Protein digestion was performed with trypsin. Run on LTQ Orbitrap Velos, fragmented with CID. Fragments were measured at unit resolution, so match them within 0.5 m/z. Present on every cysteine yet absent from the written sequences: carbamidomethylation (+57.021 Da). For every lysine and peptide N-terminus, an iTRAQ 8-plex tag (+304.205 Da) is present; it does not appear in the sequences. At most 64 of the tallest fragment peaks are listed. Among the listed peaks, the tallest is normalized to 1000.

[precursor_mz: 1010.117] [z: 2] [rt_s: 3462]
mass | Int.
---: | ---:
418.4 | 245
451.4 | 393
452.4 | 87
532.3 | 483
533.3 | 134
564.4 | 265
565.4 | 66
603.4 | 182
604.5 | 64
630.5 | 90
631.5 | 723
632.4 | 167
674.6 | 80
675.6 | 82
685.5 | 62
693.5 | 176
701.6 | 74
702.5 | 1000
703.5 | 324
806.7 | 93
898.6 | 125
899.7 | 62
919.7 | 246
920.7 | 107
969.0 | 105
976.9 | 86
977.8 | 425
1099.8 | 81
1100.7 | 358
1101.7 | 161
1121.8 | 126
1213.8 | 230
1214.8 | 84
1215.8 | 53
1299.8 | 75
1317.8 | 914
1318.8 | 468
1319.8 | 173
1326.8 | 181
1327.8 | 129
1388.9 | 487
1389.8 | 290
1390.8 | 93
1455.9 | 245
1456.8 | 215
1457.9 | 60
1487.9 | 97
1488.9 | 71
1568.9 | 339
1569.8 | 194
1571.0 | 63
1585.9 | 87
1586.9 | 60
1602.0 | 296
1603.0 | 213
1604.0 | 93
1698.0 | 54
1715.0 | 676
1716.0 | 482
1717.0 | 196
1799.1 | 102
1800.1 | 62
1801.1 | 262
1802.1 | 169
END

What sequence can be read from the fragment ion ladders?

Precursor neutral mass is 2018.219 Da (m/z 1010.117, charge state 2+).

y series, reading in from the C-terminus, initial value water plus a proton (19.018):
y1 451.4: +432.4 = K(+304.21)
y2 564.4: +113.0 = L/I
y3 693.5: +129.1 = E
y4 806.7: +113.2 = L/I
y5 919.7: +113.0 = L/I
y7 1121.8: +202.1 = possibly A + M, or D + S, or T + T (order not shown)
y9 1317.8: +196.0 = possibly P + V (order not shown)
y10 1388.9: +71.1 = A
y11 1487.9: +99.0 = V
y12 1602.0: +114.1 = N
Subtract the last y ion from the whole peptide (MH+): 417.2 = L/I with the terminal +304.21

Stepping through the b ions from the N-terminus, beginning from a proton (1.007):
b1 418.4: +417.4 = L/I with the terminal +304.21
b2 532.3: +113.9 = N
b3 631.5: +99.2 = V
b4 702.5: +71.0 = A
b6 898.6: +196.1 = possibly P + V (order not shown)
b8 1100.7: +202.1 = possibly A + M, or D + S, or T + T (order not shown)
b9 1213.8: +113.1 = L/I
b10 1326.8: +113.0 = L/I
b11 1455.9: +129.1 = E
b12 1568.9: +113.0 = L/I
Between the last b ion and the whole peptide (MH+ - H2O): 432.3 = K(+304.21)

These steps get as far as LNVA(196.1 Da)(202.1 Da)LLELK, leaving the gaps open. Read L as L or I.

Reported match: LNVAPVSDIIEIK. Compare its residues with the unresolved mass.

196.1 Da is PV, whose residues add up to 196.121.
202.1 Da is SD, whose residues add up to 202.059.
The peptide's calculated mass is 2018.224 Da.

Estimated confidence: almost certain, 99%
Annotated peaks: 451.4 [y(1)], 564.4 [y(2)], 693.5 [y(3)], 806.7 [y(4)], 919.7 [y(5)], 1121.8 [y(7)], 1317.8 [y(9)], 1388.9 [y(10)], 1487.9 [y(11)], 1602.0 [y(12)], 418.4 [b(1)], 532.3 [b(2)], 631.5 [b(3)], 702.5 [b(4)], 898.6 [b(6)], 1100.7 [b(8)], 1213.8 [b(9)], 1326.8 [b(10)], 1455.9 [b(11)], 1568.9 [b(12)], 675.6 [y(3)-H2O], 1299.8 [y(9)-H2O], 685.5 [b(4)-NH3], 603.4 [a(3)], 674.6 [a(4)], 452.4 [y(1) isotope], 533.3 [b(2) isotope], 565.4 [y(2) isotope], 632.4 [b(3) isotope], 703.5 [b(4) isotope], 899.7 [b(6) isotope], 920.7 [y(5) isotope], 1101.7 [b(8) isotope], 1214.8 [b(9) isotope], 1318.8 [y(9) isotope], 1327.8 [b(10) isotope], 1389.8 [y(10) isotope], 1456.8 [b(11) isotope], 1488.9 [y(11) isotope], 1569.8 [b(12) isotope], 1603.0 [y(12) isotope]